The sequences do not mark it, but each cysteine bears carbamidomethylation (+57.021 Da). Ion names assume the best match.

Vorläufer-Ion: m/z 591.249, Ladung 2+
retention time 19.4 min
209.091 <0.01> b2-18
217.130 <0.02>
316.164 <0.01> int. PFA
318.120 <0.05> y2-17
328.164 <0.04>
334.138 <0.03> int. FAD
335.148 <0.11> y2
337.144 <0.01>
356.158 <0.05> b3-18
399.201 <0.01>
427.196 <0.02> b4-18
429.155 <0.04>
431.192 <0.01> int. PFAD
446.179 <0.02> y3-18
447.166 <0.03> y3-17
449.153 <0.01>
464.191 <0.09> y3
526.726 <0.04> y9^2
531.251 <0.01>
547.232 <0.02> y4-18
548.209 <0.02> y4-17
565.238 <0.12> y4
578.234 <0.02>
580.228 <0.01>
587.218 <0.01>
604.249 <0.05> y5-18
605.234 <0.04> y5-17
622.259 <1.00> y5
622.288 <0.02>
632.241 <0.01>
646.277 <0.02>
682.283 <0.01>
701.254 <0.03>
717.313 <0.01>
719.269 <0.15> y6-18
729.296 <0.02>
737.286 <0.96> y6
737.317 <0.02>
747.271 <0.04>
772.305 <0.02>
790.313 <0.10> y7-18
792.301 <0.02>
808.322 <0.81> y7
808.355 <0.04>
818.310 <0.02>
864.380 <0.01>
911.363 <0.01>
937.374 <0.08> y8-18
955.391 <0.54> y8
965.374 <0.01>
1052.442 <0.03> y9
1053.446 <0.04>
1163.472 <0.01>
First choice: EPFADGTECR (99%)
Theoretical neutral mass: 1180.4819 Da | Matched intensity: 88% | Backbone bonds with an ion: 8 of 9 | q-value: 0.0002 | Neutral mass: 1180.483 Da | Order taken from the database: C9-R10

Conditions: The sample was digested using trypsin. The peptides were measured on timsTOF Pro.